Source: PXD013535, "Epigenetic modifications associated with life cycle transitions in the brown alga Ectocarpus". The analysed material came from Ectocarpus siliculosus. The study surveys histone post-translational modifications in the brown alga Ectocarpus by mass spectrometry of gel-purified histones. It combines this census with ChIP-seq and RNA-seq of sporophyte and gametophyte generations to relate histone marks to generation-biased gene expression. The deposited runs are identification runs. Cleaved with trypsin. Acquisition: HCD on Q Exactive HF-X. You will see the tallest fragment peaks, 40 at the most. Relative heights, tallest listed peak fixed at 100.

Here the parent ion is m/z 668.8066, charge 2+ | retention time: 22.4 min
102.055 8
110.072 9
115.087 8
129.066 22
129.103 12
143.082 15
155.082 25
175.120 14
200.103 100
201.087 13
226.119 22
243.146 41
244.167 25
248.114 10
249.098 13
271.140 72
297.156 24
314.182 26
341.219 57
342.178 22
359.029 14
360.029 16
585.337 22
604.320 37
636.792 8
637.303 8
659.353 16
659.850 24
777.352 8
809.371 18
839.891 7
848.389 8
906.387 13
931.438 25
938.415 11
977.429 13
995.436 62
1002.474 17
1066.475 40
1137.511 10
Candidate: AGAAAGETK[+14.0157]AM[+15.9949]EEA [less likely, 25%] / AGAAAGETKAM[+15.9949]E[+14.0157]EA [less likely, 10%]
Precursor neutral mass: 1335.599 Da
Ion assignments for the first candidate:
mz,ion
809.371,y7
938.415,y8
995.436,y9
1066.475,y10
1137.511,y11
129.066,b2
200.103,b3
271.140,b4
342.178,b5
201.087,y2-H2O
931.438,y9-CH4SO
977.429,y9-H2O
1002.474,y10-CH4SO
243.146,a4
314.182,a5
115.087,int(AA-CO)
143.082,int(AA)
244.167,int(TK[+14.0157])
102.055,imm E